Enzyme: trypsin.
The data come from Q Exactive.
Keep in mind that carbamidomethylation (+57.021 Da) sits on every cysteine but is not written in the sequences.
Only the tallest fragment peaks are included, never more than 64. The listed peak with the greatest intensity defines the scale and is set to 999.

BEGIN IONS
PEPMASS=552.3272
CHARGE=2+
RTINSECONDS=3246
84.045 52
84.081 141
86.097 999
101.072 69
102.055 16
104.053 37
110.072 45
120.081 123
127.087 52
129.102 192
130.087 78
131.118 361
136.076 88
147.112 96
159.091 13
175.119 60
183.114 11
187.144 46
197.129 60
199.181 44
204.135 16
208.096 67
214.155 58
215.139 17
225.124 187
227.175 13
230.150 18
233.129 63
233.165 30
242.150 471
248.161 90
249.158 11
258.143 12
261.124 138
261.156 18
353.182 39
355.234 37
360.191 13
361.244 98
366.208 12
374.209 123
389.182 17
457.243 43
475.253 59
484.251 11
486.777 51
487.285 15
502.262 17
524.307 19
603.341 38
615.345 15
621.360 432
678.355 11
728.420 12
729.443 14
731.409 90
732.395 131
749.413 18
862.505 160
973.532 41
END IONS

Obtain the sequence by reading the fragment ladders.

Converting the precursor at m/z 552.3272 (2+) to neutral mass gives 1102.640 Da.

Start at 19.018 (water plus a proton) and follow the y series from the C-terminus:
y1 147.112: +128.094 = K
y2 248.161: +101.049 = T
y3 361.244: +113.083 = L/I
y4 524.307: +163.063 = Y
y5 621.360: +97.053 = P
y6 749.413: +128.053 = Q
y7 862.505: +113.092 = L/I
Whole peptide (MH+) minus the last y ion: 241.14 = possibly L/I + Q

b-ion ladder, read starting at the N-terminus, from a single proton (1.007):
b2 242.150: +241.143 = possibly L/I + Q
b3 355.234: +113.084 = L/I

These singly charged ions give only part of the sequence: [241.143 Da]LQPYLTK. I and L are not distinguished.

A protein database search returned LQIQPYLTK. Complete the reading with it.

241.143: LQ, 241.143 by calculation
Its calculated mass is 1102.639 Da, and the precursor gives 1102.640.

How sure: 99%
Peak assignments: Imm-L/I = 86.097 | b(2) = 242.150 | y(5) = 621.360 | y(1)-H2O = 129.102 | b(2)-NH3 = 225.124 | y(7) = 862.505 | Imm-K-NH3 = 84.081 | internal-PY = 261.124 | y(6)-NH3 = 732.395 | internal-PYL = 374.209 | y(3) = 361.244 | y(1) = 147.112 | y(2) = 248.161 | y(6)-H2O = 731.409 | Imm-Y = 136.076 | y(1)-NH3 = 130.087 | Imm-Q = 101.072 | internal-PY-CO = 233.129 | internal-LT-H2O = 197.129 | internal-PYLT = 475.253 | a(2) = 214.155 | Imm-Q-NH3 = 84.045 | y(8)-H2O++ = 486.777 | internal-LT-CO = 187.144 | y(8)-NH3 = 973.532 | b(3) = 355.234 | y(4) = 524.307 | y(2)-H2O = 230.150 | y(6) = 749.413 | internal-LT = 215.139 | internal-QPY = 389.182 | internal-IQPY = 502.262 | y(6)-H2O++ = 366.208